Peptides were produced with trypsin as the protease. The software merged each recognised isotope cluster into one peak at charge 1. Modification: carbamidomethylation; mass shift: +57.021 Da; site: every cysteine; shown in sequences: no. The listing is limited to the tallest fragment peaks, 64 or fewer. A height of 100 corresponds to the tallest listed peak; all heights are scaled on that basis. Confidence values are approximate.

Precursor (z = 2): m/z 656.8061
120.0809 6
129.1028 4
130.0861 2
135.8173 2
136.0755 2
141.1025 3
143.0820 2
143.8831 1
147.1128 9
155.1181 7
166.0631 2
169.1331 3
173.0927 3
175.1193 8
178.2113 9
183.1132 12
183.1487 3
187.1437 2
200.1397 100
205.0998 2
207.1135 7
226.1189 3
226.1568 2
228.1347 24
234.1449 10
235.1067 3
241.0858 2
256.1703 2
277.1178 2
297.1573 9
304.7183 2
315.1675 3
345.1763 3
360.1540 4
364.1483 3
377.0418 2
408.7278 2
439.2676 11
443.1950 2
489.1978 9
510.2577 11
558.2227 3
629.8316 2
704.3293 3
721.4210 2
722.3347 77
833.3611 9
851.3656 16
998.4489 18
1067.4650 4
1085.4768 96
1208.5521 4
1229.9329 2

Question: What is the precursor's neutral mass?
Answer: Mass (neutral) 1311.598 Da, computed as (m/z − 1.00728) × 2.

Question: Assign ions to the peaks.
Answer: 147.1128 y1; 234.1449 y2; 510.2577 y4; 722.3347 y6; 998.4489 y8; 1085.4768 y9; 228.1347 b2; 315.1675 b3; 129.1028 y1-H2O; 130.0861 y1-NH3; 345.1763 y3-H2O; 704.3293 y6-H2O; 833.3611 y7-H2O; 1067.4650 y9-H2O; 297.1573 b3-H2O; 200.1397 a2; 207.1135 internal-SF-CO; 235.1067 internal-SF; 277.1178 internal-FE; 360.1540 internal-PDF; 364.1483 internal-SFE; 489.1978 internal-FEPD; 120.0809 imm(F)

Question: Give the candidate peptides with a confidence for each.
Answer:
#1 NISFEPDFESK [0.99]

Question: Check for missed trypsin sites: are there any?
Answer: Missed cleavages: none.

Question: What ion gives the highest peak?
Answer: mz=200.1397; ion=a2; description=the first 2 residues (NI), charge 1+, minus CO

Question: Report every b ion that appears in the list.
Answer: b2 and b3.